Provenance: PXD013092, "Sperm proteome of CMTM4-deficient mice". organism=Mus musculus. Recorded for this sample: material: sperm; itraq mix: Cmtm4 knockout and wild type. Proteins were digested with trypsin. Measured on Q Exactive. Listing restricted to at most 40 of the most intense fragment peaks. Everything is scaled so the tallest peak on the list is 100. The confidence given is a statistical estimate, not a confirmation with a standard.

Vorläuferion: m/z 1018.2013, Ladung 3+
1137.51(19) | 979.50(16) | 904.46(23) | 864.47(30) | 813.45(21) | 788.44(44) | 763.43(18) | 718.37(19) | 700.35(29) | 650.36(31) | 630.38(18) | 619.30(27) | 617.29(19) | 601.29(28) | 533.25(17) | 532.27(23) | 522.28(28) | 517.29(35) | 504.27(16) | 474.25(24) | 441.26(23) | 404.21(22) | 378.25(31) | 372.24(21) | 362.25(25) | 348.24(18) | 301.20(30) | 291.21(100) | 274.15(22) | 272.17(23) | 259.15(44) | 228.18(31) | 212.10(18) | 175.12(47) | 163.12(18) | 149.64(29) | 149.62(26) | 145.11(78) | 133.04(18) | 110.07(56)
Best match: [+144.1021]-NLC[+57.0215]SVSC[+57.0215]TALLNPNLK[+144.1021]DTIQC[+57.0215]AK[+144.1021], almost certain, 99%
Theoretical neutral mass: 3051.5881 Da | Error: -2.0 ppm | Backbone bonds with an ion: 13 of 22 | Protein: Lysozyme-like protein 4 (Lyzl4, Q9D925) | Protein positions: 89-111 | Precursor neutral mass: 3051.582 Da
Identified fragments: 133.04 = immonium C(cam), 145.11 = cleaved tag, 212.10 = internal NP, 259.15 = b1, 291.21 = y1, 362.25 = y2, 372.24 = b2, 504.27 = a3, 522.28 = y3, 532.27 = b3, 601.29 = b4-H2O, 619.30 = b4, 700.35 = b5-H2O, 718.37 = b5, 763.43 = y5, 788.44 = y11++, 864.47 = y6, 979.50 = y7, 1137.51 = b9